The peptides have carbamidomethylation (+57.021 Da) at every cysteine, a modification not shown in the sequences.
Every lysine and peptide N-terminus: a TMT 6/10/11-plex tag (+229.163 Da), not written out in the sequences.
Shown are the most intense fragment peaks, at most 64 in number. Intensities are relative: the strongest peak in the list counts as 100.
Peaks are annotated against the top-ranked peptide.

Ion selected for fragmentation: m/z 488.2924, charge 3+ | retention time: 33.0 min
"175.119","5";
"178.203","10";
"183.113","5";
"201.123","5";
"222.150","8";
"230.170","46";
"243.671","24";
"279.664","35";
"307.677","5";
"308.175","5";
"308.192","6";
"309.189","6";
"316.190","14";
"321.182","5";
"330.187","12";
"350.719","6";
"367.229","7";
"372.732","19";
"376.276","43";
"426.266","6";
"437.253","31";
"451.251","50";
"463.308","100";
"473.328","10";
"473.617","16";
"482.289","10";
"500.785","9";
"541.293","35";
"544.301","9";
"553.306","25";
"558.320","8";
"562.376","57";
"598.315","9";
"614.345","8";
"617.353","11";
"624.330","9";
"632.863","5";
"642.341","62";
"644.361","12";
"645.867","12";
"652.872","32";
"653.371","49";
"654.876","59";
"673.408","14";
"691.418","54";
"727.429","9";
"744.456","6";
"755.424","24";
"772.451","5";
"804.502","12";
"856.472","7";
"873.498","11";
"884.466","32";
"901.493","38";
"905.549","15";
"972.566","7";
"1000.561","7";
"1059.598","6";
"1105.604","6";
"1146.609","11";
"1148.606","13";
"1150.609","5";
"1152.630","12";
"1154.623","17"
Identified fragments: 376.276 = y1 | 463.308 = y2 | 562.376 = y3 | 691.418 = y4 | 804.502 = y5 | 905.549 = y6 | 222.150 = b2(2+) | 558.320 = b3 | 279.664 = b3(2+) | 330.187 = b4(2+) | 772.451 = b5 | 901.493 = b6 | 451.251 = b6(2+) | 1000.561 = b7 | 500.785 = b7(2+) | 544.301 = b8(2+) | 673.408 = y4-H2O | 426.266 = b2-NH3 | 541.293 = b3-NH3 | 642.341 = b4-NH3 | 321.182 = b4-H2O(2+) | 755.424 = b5-NH3 | 884.466 = b6-NH3 | 744.456 = a5 | 873.498 = a6 | 972.566 = a7 | 482.289 = p-H2O(3+) | 230.170 = whole tag
Leading candidate: GRDTIEVSK
Confidence in the match: confident, 99%
Modifications: only the fixed ones
Formula: C57[13C]8H113N15[15N]2O20
Precursor error: -0.2 ppm
Intensity explained: 59%

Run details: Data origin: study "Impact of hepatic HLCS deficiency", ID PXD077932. Species of origin: Mus musculus. Sample conditions: run type: fraction series; material: liver; genotype: Hlcs floxed; time: 24 h fasted; tmt mix: eGFP-injected control and iCre-injected Hlcs liver knockout; fraction: 14. Protease for the digest: trypsin. Which instrument and fragmentation? Orbitrap Fusion Lumos and HCD.